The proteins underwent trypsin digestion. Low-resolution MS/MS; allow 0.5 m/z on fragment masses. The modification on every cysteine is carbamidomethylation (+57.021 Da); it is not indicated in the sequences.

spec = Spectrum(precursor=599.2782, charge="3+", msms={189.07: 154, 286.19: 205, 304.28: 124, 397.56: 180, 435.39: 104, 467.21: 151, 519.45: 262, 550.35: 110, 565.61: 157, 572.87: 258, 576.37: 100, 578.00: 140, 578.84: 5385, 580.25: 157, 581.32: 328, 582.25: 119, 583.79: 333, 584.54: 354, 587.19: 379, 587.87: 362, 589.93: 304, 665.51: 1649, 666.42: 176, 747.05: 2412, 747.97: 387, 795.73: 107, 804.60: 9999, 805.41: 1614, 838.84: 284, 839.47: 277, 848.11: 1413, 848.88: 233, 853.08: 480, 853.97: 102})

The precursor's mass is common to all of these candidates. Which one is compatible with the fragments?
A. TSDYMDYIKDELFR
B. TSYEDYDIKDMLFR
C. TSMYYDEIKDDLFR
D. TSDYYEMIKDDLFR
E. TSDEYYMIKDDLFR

D, i.e. TSDYYEMIKDDLFR. b and y ions with a match: 8 for A, 5 for B, 7 for C, 12 for D and 10 for E.

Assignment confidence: confident, 99%
Peak annotations:
519.45 → y8^2+
583.79 → y9^2+
747.05 → y11^2+
804.60 → y12^2+
848.11 → y13^2+
838.84 → y13-H2O^2+
286.19 → b3-H2O
665.51 → y10^2+ or y5